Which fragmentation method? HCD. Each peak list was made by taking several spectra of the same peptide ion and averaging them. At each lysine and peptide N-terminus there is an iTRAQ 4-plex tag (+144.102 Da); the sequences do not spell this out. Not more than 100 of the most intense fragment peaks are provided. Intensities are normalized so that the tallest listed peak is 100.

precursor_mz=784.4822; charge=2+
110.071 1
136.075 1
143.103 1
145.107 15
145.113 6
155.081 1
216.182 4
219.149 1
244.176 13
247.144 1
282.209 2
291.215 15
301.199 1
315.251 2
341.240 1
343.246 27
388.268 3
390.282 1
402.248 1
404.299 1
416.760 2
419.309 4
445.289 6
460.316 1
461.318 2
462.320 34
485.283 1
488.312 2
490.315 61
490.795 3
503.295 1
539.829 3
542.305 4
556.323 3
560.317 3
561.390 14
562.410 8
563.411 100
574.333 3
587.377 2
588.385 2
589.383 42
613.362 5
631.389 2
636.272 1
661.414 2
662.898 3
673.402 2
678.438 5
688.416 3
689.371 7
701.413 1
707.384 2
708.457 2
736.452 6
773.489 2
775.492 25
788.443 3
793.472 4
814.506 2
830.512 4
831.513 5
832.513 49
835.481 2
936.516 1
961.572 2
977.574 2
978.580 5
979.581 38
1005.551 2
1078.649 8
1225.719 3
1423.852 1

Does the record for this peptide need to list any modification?
None.

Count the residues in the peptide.
It has 10 residues.

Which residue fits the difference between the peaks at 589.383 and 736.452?
The gap equals 147.069 and corresponds to phenylalanine (F), which has a residue mass of 147.068.

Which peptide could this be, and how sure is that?
  VVFVFGPDKK 0.99

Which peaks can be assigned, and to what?
y1 at 291.215; y2 at 563.411; y3 at 678.438; y4 at 775.492; y5 at 832.513; y5++ at 416.760; y6 at 979.581; y7 at 1078.649; y7++ at 539.829; y8 at 1225.719; y8++ at 613.362; y9++ at 662.898; b1 at 244.176; b2 at 343.246; b3 at 490.315; b4 at 589.383; b5 at 736.452; b6 at 793.472; b8 at 1005.551; y3-NH3 at 661.414; y5-H2O at 814.506; y6-H2O at 961.572; a1 at 216.182; a2 at 315.251; a3 at 462.320; a4 at 561.390; a5 at 708.457; int. GP at 155.081; int. VF-CO at 219.149; int. VF at 247.144; int. PDK at 485.283; int. GPDK at 542.305; whole tag at 145.107

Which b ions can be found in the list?
b1, b2, b3, b4, b5, b6 and b8.

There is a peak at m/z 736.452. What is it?
The peak at m/z 736.452 comes from b5, that is, the first 5 residues (VVFVF), charge 1+.

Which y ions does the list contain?
y1, y2, y3, y4, y5, y6, y7, y8 and y9.